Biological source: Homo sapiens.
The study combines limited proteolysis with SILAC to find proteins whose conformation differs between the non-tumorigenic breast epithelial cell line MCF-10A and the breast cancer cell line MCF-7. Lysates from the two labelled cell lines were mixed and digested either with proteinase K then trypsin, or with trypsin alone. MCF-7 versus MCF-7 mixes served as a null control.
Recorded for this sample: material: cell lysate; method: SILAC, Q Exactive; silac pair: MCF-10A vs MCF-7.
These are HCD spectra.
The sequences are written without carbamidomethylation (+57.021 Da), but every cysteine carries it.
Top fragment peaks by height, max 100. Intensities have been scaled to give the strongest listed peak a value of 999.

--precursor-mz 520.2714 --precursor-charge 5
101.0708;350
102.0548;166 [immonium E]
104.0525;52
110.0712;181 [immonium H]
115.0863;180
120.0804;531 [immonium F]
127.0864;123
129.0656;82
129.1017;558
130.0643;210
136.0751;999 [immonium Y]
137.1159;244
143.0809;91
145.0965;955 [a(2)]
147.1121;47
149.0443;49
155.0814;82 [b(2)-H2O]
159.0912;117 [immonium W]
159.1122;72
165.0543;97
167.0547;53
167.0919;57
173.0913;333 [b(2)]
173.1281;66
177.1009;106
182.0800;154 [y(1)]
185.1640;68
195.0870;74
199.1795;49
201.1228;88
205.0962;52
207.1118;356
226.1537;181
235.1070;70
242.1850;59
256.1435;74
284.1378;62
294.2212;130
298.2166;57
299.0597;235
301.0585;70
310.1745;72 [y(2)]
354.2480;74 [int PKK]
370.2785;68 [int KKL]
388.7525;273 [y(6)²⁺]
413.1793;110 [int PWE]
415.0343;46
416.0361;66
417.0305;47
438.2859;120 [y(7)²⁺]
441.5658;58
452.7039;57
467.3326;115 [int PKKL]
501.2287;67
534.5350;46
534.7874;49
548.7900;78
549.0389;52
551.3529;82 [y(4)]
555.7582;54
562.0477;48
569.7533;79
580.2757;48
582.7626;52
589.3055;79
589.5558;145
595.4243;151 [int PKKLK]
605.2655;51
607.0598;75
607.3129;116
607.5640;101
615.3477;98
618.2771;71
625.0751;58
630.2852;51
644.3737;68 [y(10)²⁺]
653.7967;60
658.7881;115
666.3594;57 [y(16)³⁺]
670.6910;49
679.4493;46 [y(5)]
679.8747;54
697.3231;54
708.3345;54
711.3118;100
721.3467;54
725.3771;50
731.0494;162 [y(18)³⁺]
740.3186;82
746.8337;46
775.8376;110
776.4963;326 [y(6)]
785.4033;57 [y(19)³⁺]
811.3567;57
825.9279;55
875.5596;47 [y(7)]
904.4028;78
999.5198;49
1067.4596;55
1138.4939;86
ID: TAAYGHFGRDSFPWEVPKKLKY, probability 99%
Elemental formula: C124H177N31O31 | Share of listed intensity explained: 43% | Cleavages seen: 11 of 21 | Precursor neutral mass: 2596.321 Da